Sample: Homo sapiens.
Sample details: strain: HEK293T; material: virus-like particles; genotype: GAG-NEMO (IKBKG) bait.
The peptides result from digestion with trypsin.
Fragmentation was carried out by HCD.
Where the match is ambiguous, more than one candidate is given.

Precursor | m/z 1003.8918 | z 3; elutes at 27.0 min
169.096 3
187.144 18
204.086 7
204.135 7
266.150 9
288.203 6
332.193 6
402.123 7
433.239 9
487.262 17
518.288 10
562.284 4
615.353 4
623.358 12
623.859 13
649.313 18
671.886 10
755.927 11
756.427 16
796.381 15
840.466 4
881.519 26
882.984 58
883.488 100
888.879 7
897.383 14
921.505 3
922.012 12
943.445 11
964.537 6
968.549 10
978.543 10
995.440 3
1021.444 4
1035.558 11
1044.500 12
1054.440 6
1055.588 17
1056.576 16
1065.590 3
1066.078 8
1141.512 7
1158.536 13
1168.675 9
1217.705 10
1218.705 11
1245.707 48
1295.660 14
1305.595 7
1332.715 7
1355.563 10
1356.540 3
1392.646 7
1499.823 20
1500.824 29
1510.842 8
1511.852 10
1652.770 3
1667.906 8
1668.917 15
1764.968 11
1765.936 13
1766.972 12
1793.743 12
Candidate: KRHVEVSQAPLPPAPAYLSSPLALPSQR
Match confidence: 0.90
Calculated mass: 3008.6560 Da; Mass error: -0.8 ppm; Share of listed intensity explained: 63%; Stretches of unproven order: K1-Q8, P10-L11, P13-A14, P15-Y17, P21-L24, P25-R28
What each peak is: {"y4": 487.262, "y8": 881.519, "y9": 968.549, "y10": 1055.588, "y11": 1168.675, "y14": 1499.823, "y16": 1667.906, "y17": 1764.968, "y17^2": 882.984, "b8": 964.537, "b9": 1035.558, "b9^2": 518.288, "b11": 1245.707, "b11^2": 623.358, "b12^2": 671.886, "b14": 1510.842, "b14^2": 755.927, "b17^2": 921.505, "b20-17^2": 1056.576, "a11": 1217.705, "internal-PPA": 266.150, "b11^2 isotope": 623.859, "b14^2 isotope": 756.427, "y17^2 isotope": 883.488, "a11 isotope": 1218.705, "y14 isotope": 1500.824, "b14 isotope": 1511.852, "y16 isotope": 1668.917}